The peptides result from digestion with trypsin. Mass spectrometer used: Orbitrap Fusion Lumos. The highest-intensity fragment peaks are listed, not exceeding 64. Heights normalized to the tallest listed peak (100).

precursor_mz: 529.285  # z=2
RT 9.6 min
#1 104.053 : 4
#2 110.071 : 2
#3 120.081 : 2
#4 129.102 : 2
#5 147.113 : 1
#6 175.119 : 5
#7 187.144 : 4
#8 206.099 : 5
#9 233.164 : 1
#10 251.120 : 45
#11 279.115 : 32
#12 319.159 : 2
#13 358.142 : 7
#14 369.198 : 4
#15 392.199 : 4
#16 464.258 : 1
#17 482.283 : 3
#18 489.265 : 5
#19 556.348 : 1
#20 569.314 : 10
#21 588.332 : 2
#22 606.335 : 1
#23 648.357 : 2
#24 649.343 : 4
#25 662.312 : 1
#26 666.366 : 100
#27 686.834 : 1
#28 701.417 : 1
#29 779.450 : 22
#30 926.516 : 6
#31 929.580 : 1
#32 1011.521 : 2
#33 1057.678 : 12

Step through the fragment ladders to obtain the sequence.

The precursor ion at m/z 529.285 carries charge 2+, so its neutral mass is 1056.555 Da.

Starting from water plus a proton (19.018), the y series reads from the C-terminus:
y1 175.119: +156.101 = R
y3 369.198: +194.079 = possibly G + H (order not shown)
y4 482.283: +113.085 = L/I
y5 569.314: +87.031 = S
y6 666.366: +97.052 = P
y7 779.450: +113.084 = L/I
y8 926.516: +147.066 = F
Gap from the last y ion to MH+: 131.05 = M

Beginning at a proton (1.007), read the b ions from the N-terminus:
b2 279.115: +278.108 = possibly D + Y, or F + M (order not shown)
b3 392.199: +113.084 = L/I

What the steps support is MFLPSL[gap 194.079]R; they leave the rest open. L stands for leucine or isoleucine, which have the same mass.

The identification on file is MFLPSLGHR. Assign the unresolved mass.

GH weighs 194.080, for the gap of 194.079.
Its calculated mass is 1056.554 Da, and the precursor gives 1056.555.

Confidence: 0.99
Interpreted peaks:
| m/z | ion |
|---|---|
| 104.053 | immonium M |
| 110.071 | immonium H |
| 120.081 | immonium F |
| 175.119 | y1 |
| 251.120 | a2 |
| 279.115 | b2 |
| 369.198 | y3 |
| 392.199 | b3 |
| 482.283 | y4 |
| 569.314 | y5 |
| 648.357 | y6-H2O |
| 649.343 | y6-NH3 |
| 666.366 | y6 |
| 779.450 | y7 |
| 926.516 | y8 |